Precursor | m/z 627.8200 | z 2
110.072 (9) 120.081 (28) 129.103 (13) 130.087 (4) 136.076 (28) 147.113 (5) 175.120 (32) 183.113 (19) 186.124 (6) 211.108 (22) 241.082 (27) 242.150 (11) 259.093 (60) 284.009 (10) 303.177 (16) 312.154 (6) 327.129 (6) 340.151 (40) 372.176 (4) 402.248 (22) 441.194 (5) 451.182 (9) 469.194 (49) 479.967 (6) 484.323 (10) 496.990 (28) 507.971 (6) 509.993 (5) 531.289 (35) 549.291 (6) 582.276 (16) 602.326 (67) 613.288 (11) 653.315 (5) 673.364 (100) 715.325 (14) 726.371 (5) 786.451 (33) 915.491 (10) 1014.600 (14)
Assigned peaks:
175.120 y1
183.113 a2
211.108 b2
241.082 internal EE-H2O
259.093 internal EE
303.177 y2
312.154 a3
340.151 b3
372.176 internal EEL
402.248 y3
451.182 b4-H2O
469.194 b4
531.289 y4
582.276 b5
602.326 y5
653.315 b6
673.364 y6
786.451 y7
915.491 y8
Putative IDs:
#1 [Gln->pyro-Glu]-QVEELAAEVQR (prob. 99%)
PTMs: cyclisation to pyroglutamate on the N-terminus
Chemical formula: C53H87N15O20
Error: +0.2 ppm
Cleavages seen: 9 of 10
From protein: Protein HEXIM2 (HEXIM2, Q96MH2)
Location: 248-258

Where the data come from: The material is from Homo sapiens. Recorded for this sample: strain: HEK293T; material: cells; method: Q Exactive, data-dependent MS/MS. Enzymatic digestion was performed using trypsin. Fragmentation | HCD.